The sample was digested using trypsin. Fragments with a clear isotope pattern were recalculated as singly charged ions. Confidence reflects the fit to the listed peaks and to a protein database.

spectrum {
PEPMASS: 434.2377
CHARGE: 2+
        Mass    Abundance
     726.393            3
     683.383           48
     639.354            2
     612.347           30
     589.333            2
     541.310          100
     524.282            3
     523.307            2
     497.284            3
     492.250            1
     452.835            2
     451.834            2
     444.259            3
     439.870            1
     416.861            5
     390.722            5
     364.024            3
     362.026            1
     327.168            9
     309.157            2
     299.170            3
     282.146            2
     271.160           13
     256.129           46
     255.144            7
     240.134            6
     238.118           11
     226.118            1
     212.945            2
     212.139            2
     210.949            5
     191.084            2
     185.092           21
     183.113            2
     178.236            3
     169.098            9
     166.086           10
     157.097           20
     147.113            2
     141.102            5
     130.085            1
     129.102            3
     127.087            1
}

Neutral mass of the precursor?
Taking the proton mass 1.00728 off the m/z and then multiplying by 2 gives 866.461 Da.

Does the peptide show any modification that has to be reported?
None to report.

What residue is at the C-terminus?
R (arginine).

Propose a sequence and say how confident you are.
SPAAPATPR - confident

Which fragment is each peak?
444.26	y4
541.31	y5
271.16	y5^2
612.35	y6
683.38	y7
390.72	y8^2
185.09	b2
256.13	b3
327.17	b4
255.14	y2-NH3
524.28	y5-NH3
238.12	b3-H2O
309.16	b4-H2O
157.10	a2
299.17	a4
141.10	internal PA-CO
169.10	internal PA
240.13	internal PAA

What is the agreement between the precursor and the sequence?
From the calculated m/z, 434.2378, an error of -0.2 ppm follows.

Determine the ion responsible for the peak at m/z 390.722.
You are looking at y8^2 at m/z 390.722, which corresponds to the last 8 residues (PAAPATPR), charge 2+.

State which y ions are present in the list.
y4, y5, y6, y7 and y8.